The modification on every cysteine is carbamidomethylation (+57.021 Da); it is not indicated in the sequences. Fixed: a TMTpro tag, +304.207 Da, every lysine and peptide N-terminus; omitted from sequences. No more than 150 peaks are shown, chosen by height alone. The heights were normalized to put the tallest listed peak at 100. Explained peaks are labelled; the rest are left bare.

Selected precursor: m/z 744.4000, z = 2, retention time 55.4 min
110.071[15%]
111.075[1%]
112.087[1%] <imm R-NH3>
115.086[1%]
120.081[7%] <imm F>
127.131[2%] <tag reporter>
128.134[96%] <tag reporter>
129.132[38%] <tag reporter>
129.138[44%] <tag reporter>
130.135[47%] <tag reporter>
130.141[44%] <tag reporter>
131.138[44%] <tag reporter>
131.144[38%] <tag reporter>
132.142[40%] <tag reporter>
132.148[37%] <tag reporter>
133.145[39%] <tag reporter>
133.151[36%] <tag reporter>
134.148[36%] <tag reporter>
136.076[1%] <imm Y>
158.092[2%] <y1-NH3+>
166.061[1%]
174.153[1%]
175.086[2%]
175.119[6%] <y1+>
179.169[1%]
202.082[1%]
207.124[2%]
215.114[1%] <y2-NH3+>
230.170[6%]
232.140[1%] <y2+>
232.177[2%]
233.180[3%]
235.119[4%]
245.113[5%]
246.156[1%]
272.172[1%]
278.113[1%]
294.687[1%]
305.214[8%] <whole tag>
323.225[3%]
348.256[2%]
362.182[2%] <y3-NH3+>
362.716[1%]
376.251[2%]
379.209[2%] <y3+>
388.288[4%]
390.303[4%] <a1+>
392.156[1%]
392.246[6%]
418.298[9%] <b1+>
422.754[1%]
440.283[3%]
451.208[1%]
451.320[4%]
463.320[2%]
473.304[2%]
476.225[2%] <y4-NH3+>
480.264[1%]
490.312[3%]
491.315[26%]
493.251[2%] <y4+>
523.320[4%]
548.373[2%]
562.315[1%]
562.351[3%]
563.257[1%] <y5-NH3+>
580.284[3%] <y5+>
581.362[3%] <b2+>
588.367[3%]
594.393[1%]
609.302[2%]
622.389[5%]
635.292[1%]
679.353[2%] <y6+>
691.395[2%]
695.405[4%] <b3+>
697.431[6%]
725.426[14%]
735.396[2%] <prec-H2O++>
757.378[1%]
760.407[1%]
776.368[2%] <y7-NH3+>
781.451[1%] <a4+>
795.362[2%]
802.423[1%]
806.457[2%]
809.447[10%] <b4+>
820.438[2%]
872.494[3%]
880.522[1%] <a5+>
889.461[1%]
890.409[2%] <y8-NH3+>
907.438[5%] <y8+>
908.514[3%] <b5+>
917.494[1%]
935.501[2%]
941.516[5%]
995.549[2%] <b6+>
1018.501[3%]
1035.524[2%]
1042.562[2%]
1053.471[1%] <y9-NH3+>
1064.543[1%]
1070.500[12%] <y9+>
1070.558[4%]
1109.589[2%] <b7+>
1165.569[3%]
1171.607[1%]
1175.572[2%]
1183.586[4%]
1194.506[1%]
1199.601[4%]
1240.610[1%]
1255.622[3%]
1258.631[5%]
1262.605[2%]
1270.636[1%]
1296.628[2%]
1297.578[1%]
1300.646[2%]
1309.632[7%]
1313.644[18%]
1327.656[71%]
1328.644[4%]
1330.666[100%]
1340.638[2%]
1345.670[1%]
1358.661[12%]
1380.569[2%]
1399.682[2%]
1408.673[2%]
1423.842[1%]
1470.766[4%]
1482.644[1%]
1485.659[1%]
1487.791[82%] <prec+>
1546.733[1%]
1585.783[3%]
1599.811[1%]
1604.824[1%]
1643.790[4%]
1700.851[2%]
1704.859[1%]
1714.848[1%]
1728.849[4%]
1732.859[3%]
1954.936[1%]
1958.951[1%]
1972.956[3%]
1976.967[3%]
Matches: {"LYNNVSNFGR": "probable, 90%"}
Modified residues: only the fixed ones
Elemental formula: C60[13C]7H103N17[15N]2O19
Theoretical neutral mass: 1486.7853 Da
Share of listed intensity explained: 61%
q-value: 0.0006
Source protein: Clathrin heavy chain 1 (Cltc, P11442)
Location: 1217-1226
Taxon: Rattus norvegicus
Measured neutral mass: 1486.785 Da

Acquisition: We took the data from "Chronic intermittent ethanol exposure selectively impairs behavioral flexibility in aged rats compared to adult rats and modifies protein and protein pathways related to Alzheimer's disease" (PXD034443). organism=Rattus norvegicus. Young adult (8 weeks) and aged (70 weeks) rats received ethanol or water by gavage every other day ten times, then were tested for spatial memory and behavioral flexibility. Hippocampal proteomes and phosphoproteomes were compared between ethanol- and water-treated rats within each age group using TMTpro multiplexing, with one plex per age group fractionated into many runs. Recorded for this sample: material: hippocampus; time: aged (70 weeks old at start); tmt mix: ethanol gavage and water gavage rats; fraction: 11. The protease here was trypsin. Acquisition was done on Q Exactive HF.